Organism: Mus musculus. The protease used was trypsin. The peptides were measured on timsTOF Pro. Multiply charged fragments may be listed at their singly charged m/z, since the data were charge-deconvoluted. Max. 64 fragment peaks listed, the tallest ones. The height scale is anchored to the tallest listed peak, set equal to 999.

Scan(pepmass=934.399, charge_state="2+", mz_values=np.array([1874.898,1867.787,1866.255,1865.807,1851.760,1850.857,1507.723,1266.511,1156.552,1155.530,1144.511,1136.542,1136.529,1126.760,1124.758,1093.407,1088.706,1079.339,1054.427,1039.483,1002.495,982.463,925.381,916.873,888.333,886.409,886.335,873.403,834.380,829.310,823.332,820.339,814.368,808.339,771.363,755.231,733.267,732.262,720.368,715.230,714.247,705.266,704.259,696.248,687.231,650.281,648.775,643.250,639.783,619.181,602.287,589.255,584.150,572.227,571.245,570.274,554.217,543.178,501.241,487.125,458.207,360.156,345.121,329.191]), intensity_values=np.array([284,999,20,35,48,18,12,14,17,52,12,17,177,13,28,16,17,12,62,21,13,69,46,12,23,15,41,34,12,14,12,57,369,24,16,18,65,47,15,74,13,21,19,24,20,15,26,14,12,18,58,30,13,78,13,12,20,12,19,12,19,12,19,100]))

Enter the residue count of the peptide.
19 amino acid residues.

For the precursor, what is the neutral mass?
1866.783 Da, i.e. (m/z − 1.00728) × 2.

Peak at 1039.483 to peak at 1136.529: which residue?
A gap of 97.046 fits proline (P), residue mass 97.053.

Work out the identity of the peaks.
329.191 y3; 501.241 y5; 602.287 y6; 814.368 y8; 982.463 y10; 1039.483 y11; 1136.529 y12; 648.775 y13(2+); 820.339 y17(2+); 572.227 b6; 732.262 b7; 829.310 b8; 886.335 b9; 1054.427 b11; 1266.511 b13; 639.783 y13-H2O(2+); 554.217 b6-H2O; 714.247 b7-H2O; 715.230 b7-NH3; 925.381 parent-H2O(2+); 1867.787 parent

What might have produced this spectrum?
LDGGNDC[Carbamidomethyl]PGPAPDTGDPGR, probability 99%

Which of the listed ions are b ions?
b6, b7, b8, b9, b11 and b13.